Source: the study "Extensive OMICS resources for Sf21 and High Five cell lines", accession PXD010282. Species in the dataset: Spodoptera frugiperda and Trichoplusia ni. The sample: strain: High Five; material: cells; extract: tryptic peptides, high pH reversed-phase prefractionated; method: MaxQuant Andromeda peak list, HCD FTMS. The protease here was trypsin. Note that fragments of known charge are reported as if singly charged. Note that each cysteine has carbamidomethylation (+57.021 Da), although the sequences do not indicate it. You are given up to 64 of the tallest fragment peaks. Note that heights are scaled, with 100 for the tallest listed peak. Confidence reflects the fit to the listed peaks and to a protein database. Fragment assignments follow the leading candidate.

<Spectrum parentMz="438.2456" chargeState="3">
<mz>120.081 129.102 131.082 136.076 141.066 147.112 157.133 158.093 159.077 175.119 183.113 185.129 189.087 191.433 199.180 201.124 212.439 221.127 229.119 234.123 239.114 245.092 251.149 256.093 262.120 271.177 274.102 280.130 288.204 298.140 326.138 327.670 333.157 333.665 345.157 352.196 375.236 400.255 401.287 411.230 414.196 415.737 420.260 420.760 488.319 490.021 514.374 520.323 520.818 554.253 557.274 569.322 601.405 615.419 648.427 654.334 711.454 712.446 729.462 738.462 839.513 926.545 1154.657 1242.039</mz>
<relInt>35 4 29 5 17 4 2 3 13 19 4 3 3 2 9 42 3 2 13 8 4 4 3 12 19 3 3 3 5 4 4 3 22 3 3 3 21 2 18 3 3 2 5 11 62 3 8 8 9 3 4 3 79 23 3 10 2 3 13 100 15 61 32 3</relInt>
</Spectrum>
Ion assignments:
| m/z | ion |
|---|---|
| 175.12 | y1 +R |
| 288.20 | y2 +I |
| 375.24 | y3 +S |
| 488.32 | y4 +L |
| 601.41 | y5 +L |
| 738.46 | y6 +H |
| 839.51 | y7 +T |
| 420.26 | y7++ |
| 926.55 | y8 +S |
| 520.32 | y9++ +L |
| 1154.66 | y10 +D |
| 159.08 | b2 +GT |
| 274.10 | b3 +D |
| 158.09 | y1-NH3 |
| 271.18 | y2-NH3 |
| 569.32 | y10-NH3++ |
| 141.07 | b2-H2O |
| 256.09 | b3-H2O |
| 131.08 | a2 |
| 183.11 | int(LS-H2O) |
| 189.09 | int(ST) |
| 201.12 | int(LS) |
| 229.12 | int(DL) |
| 239.11 | int(TH) |
| 251.15 | int(HL) |
| 352.20 | int(THL) |
Likeliest peptide: GTDLSTHLLSIR
Confidence: 99%
Next best: none found
Mods: none
Calculated monoisotopic mass: 1311.7147 Da
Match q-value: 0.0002
Protein: Maternal protein tudor-like isoform X1 (LOC113498000, A0A7E5VZE7)
Residues: 180-191
Protein's organism: Trichoplusia ni
Measured neutral mass: 1311.715 Da